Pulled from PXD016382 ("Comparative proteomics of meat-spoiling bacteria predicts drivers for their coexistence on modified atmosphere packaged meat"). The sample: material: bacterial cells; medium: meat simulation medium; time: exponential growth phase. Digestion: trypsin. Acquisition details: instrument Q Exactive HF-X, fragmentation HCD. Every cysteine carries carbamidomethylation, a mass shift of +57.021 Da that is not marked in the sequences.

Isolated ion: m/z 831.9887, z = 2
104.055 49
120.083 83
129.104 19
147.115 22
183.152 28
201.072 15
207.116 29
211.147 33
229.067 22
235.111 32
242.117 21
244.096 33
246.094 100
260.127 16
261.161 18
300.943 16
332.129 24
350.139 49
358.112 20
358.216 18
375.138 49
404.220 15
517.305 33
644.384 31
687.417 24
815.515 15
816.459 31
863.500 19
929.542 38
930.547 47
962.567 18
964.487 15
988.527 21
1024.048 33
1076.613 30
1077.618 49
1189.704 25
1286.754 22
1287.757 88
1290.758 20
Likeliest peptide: TASITGAFVALSIAVNK - high
PTMs: none
Chemical formula: C75H127N19O23
Bond coverage: 6 of 16
From protein: Multifunctional fusion protein (rph, A0A7Z8G3C2)
Residues: 127-143
Organism: Carnobacterium divergens
Stretches of unproven order: T1-S3, G6-V9, A10-V15
Peak annotations:
104.055 49 unassigned
120.083 83 imm F
129.104 19 y1-H2O
147.115 22 y1
183.152 28 unassigned
201.072 15 unassigned
207.116 29 unassigned
211.147 33 unassigned
229.067 22 unassigned
235.111 32 unassigned
242.117 21 b3-H2O
244.096 33 unassigned
246.094 100 unassigned
260.127 16 b3
261.161 18 y2
300.943 16 unassigned
332.129 24 unassigned
350.139 49 unassigned
358.112 20 unassigned
358.216 18 unassigned
375.138 49 unassigned
404.220 15 unassigned
517.305 33 unassigned
644.384 31 unassigned
687.417 24 unassigned
815.515 15 y8
816.459 31 unassigned
863.500 19 unassigned
929.542 38 unassigned
930.547 47 unassigned
962.567 18 unassigned
964.487 15 unassigned
988.527 21 unassigned
1024.048 33 unassigned
1076.613 30 unassigned
1077.618 49 unassigned
1189.704 25 y12
1286.754 22 unassigned
1287.757 88 unassigned
1290.758 20 y13
Further peaks fit a co-eluting peptide: MNEPLFLEAVLQEK [z=2] - b2 246.094, b3 375.138, y3 404.220, y4 517.305, y7 816.459, y8 929.542, y9 1076.613, y11 1286.754